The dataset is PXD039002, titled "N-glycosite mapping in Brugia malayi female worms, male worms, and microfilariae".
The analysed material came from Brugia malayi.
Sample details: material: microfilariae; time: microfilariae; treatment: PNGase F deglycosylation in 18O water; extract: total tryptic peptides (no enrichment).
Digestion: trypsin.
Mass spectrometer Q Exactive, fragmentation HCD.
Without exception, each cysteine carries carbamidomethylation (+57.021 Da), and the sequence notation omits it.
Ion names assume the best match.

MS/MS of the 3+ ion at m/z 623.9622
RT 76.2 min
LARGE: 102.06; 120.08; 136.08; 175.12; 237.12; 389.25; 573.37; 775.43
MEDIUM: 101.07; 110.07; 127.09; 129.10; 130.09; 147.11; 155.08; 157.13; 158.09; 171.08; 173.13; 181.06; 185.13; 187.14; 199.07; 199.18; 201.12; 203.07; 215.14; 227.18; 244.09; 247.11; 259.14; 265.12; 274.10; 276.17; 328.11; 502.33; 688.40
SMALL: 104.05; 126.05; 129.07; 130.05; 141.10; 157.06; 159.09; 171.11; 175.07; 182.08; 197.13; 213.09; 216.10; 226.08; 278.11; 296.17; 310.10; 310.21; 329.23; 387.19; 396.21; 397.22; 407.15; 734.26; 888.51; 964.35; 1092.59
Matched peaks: 175.12 y1 +R; 276.17 y2 +T; 389.25 y3 +I; 502.33 y4 +I; 573.37 y5 +A; 688.40 y6 +D; 775.43 y7 +S; 888.51 y8 +I; 158.09 y1-17; 259.14 y2-17; 199.07 b2-18; 328.11 b3-18; 734.26 b6-18; 964.35 b8-18; 102.06 a1; 157.13 internal AI-28; 173.13 internal IS-28; 175.07 internal SD-28; 185.13 internal AI; 187.14 internal TI-28; 197.13 internal TI-18; 199.18 internal II-28; 201.12 internal IS; 203.07 internal SD; 215.14 internal TI; 216.10 internal NE-28; 226.08 internal NE-18; 227.18 internal II; 244.09 internal NE; 274.10 internal SDA; 278.11 internal YN; 387.19 internal ISDA; 407.15 internal EYN; 136.08 immonium Y
Ranking:
1. ESEYNEETISDAIITR (prob. 0.99)
Monoisotopic mass: 1868.8640 Da; Cleavages seen: 8 of 15; Source protein: 1810034M08Rik protein, putative (Bm6162, A0A0H5S2X3); Residues whose order the peaks leave open: E1-T8